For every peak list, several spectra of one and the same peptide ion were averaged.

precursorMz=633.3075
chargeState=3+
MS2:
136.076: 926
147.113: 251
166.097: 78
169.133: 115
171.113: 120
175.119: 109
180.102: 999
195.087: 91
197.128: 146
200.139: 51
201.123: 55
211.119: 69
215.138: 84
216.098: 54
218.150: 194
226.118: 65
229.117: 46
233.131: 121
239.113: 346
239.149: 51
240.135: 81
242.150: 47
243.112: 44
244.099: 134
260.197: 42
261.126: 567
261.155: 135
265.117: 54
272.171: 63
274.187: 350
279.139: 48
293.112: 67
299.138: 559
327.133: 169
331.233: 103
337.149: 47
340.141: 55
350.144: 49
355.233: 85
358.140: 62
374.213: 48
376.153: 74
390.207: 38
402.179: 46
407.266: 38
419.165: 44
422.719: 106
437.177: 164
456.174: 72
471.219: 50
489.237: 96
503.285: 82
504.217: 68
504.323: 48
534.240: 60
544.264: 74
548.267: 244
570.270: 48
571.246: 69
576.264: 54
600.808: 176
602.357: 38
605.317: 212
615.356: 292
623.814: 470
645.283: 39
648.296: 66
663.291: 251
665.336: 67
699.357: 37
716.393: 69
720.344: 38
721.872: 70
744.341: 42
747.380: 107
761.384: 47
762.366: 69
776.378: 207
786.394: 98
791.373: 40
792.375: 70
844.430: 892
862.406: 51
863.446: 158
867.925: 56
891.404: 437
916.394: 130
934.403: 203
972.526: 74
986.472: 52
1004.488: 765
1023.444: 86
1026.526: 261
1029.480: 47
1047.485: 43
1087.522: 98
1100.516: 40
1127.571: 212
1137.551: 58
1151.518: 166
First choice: YYEIN(deam)NQKPPFNDVR
Estimated confidence: 0.50
Other possibilities: YYEINN(deam)QKPPFNDVR (0.45)
Ion assignments under the best match: y1 175.119 | y2 274.187 | y6 747.380 | y7 844.430 | y7^2 422.719 | y8 972.526 | y11^2 665.336 | y12^2 721.872 | y13^2 786.394 | y14^2 867.925 | b2 327.133 | b3 456.174 | b14^2 862.406 | a2 299.138 | internal-N(deam)NQ 358.140 | internal-IN(deam)NQ 471.219 | internal-PPFND 571.246 | imm Y 136.076

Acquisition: Source organism: Escherichia coli. The fragments were produced by HCD.